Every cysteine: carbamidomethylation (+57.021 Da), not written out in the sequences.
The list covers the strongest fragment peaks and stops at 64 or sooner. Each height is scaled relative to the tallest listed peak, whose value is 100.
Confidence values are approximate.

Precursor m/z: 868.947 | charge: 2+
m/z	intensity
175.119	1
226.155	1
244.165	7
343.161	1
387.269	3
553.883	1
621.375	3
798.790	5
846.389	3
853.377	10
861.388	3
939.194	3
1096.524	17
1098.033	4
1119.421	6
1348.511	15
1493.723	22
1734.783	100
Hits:
* GLLGGDKPTGTFSFDPK - about even
Neutral mass: 1735.879 Da
Fragment assignments: 226.155 y2-H2O; 244.165 y2; 343.161 internal LGGD; 1096.524 y10; 1493.723 b15

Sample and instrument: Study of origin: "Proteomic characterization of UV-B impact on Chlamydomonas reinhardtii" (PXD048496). The sample is from Chlamydomonas reinhardtii. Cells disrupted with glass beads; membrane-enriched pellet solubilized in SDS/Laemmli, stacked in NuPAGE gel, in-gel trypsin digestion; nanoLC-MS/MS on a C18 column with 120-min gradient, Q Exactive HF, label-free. Sample conditions: material: cells, membrane-enriched pellet; treatment: UV-B; time: 16 h; medium: High Salt Medium. The peptides result from digestion with trypsin. The instrument in this experiment was Q Exactive HF.